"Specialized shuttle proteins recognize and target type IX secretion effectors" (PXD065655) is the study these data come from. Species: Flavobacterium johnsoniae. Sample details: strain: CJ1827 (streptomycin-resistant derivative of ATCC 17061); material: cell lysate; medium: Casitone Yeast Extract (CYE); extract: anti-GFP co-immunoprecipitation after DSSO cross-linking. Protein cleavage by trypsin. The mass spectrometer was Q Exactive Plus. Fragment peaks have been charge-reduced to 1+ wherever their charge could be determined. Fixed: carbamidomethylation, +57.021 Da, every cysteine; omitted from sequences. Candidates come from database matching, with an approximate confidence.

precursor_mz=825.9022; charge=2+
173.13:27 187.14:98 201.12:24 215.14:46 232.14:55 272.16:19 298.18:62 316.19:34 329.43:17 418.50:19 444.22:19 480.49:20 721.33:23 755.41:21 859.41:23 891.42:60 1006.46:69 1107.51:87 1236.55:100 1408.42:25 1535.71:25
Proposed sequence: TITVETN(deam)AVNYPDGR
Match confidence: confident
Lower-ranked matches: none found
Modified residues: deamidation on N7
Chemical formula: C70H111N19O27
Precursor mass error: +0.1 ppm
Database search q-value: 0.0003
Precursor neutral mass: 1649.790 Da
Assignments: 1236.55 [y11] | 187.14 [a2] | 1107.51 [y10] | 1006.46 [y9] | 298.18 [b3-H2O] | 891.42 [y8] | 232.14 [y2] | 215.14 [b2] | 316.19 [b3] | 173.13 [int(TV-CO)] | 201.12 [int(TV)] | 721.33 [y6] | 444.22 [y4]